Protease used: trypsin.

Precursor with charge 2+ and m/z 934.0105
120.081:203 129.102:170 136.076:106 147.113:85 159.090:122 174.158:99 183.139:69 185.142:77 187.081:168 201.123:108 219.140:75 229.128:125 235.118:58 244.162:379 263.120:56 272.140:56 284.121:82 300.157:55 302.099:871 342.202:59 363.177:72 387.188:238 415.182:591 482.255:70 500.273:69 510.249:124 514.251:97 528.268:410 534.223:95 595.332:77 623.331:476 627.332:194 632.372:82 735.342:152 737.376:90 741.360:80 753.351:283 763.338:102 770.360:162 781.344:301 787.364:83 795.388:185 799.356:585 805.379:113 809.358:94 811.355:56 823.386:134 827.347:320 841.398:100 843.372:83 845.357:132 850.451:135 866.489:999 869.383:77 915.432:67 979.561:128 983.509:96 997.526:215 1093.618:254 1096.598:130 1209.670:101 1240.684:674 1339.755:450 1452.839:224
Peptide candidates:
  DADILVFNIPHQFLPK | near certain
Mods: none | Error: +1.3 ppm | Explained intensity: 52% | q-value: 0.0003
Fragment matches:
m/z 120.081: imm. F
m/z 129.102: y1-H2O
m/z 147.113: y1
m/z 235.118: int PH
m/z 300.157: int ADI
m/z 302.099: b3
m/z 342.202: int DIL
m/z 363.177: int PHQ
m/z 387.188: a4
m/z 415.182: b4
m/z 500.273: a5
m/z 510.249: int PHQF
m/z 528.268: b5
m/z 623.331: int PHQFL
m/z 627.332: b6
m/z 632.372: y5
m/z 866.489: y7
m/z 1093.618: y9
m/z 1240.684: y10
m/z 1339.755: y11
m/z 1452.839: y12